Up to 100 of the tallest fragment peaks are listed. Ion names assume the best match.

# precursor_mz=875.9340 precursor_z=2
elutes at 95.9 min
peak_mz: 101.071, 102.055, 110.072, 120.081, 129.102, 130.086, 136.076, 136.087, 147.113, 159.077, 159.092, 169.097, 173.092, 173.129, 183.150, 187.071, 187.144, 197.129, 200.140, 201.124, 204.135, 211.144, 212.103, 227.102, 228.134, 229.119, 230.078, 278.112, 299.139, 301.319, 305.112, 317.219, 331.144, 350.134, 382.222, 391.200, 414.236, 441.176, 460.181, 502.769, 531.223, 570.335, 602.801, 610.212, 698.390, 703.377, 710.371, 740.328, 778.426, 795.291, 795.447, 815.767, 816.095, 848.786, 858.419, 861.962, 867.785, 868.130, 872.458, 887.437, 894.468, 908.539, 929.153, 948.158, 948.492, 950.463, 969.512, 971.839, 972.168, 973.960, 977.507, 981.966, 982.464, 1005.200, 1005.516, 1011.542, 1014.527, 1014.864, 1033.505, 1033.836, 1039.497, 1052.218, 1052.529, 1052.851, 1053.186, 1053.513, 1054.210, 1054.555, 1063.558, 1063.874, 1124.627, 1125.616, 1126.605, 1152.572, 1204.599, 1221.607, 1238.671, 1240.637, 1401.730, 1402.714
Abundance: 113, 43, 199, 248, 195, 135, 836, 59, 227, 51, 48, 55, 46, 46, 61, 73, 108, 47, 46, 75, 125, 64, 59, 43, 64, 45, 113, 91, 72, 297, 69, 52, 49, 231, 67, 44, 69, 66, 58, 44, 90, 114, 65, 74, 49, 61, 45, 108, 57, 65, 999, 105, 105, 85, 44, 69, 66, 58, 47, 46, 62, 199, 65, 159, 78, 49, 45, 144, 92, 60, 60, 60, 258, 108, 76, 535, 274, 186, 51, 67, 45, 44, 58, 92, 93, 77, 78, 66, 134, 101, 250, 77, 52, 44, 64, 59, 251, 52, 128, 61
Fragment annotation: 414.236 (y4), 570.335 (y5), 698.390 (y6), 795.447 (y7), 908.539 (y8), 1011.542 (y9), 1124.627 (y10), 1238.671 (y11), 1401.730 (y12), 187.071 (b2), 350.134 (b3), 740.328 (b6), 778.426 (y7-NH3), 610.212 (b5-NH3), 159.077 (a2), 331.144 (NLC internal), 382.222 (PQR internal), 391.200 (YNL internal), 441.176 (YYN internal), 101.071 (Imm-Q), 136.076 (Imm-Y)
Best candidate: DAYYNLCLPQRPNAL
Estimated probability: 99%
Close rivals: none found
Mods: none | Chemical formula: C78H119N21O23S | Share of listed intensity explained: 39% | Cleavages seen: 10 of 14 | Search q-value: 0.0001 | Species: Mus musculus | Observed mass: 1749.853 Da | Order not fixed by the main ion series: D1-A2, P12-L15

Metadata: The sample was obtained from Mus musculus. Recorded for this sample: strain: C57BL/10J; extract: SDS lysate, MED FASP LysC and trypsin digest. The enzyme used for digestion was trypsin. The instrument in this experiment was Q Exactive HF; ions were fragmented by HCD.